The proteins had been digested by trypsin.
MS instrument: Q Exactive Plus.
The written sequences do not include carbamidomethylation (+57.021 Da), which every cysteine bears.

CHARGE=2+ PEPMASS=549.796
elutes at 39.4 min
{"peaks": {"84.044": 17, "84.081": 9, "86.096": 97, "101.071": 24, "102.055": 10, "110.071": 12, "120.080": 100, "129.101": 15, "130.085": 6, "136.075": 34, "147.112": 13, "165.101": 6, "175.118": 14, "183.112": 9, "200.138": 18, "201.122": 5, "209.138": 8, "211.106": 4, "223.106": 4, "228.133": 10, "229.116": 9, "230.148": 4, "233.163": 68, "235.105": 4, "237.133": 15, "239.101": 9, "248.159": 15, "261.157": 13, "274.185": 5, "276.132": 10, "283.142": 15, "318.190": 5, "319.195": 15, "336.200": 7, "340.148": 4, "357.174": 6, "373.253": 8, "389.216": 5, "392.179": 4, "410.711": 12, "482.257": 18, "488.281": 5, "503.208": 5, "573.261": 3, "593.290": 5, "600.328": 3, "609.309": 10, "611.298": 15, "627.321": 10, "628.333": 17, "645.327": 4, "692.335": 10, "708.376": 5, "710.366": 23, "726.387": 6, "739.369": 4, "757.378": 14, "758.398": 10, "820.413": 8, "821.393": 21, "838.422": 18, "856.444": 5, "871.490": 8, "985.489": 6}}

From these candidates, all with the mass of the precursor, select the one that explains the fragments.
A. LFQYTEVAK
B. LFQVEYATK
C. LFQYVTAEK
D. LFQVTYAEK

Selected: B, LFQVEYATK. b and y ions matched: 6 for A, 11 for B, 6 for C and 8 for D.

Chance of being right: 99%
Annotation: 120.080 (imm. F), 86.096 (imm. L/I), 233.163 (a2), 136.075 (imm. Y), 101.071 (imm. Q), 710.366 (y6), 821.393 (y7-NH3), 200.138 (int QV-CO), 482.257 (y4), 838.422 (y7), 84.044 (imm. E-H2O), 319.195 (y3), 129.101 (y1-H2O), 248.159 (y2), 611.298 (y5), 261.157 (b2), 147.112 (y1), 410.711 (y7-H2O²⁺), 276.132 (int FQ), 102.055 (imm. E), 228.133 (int QV), 229.116 (int VE), 84.081 (imm. K-NH3), 820.413 (y7-H2O), 985.489 (y8), 357.174 (int QVE), 130.085 (y1-NH3), 201.122 (int VE-CO), 488.281 (b4), 593.290 (y5-H2O), 389.216 (b3), 211.106 (int VE-H2O), 235.105 (int YA), 230.148 (y2-H2O), 392.179 (int VEY)
Further peaks fit a co-eluting peptide: HVVFGSVVEGM(+15.99)DVVR, charge 3, m/z 549.28; its peaks: 175.118 (y1), 237.133 (b2), 274.185 (y2), 336.200 (b3), 373.253 (y3), 627.321 (b6), 692.335 (y6), 726.387 (b7)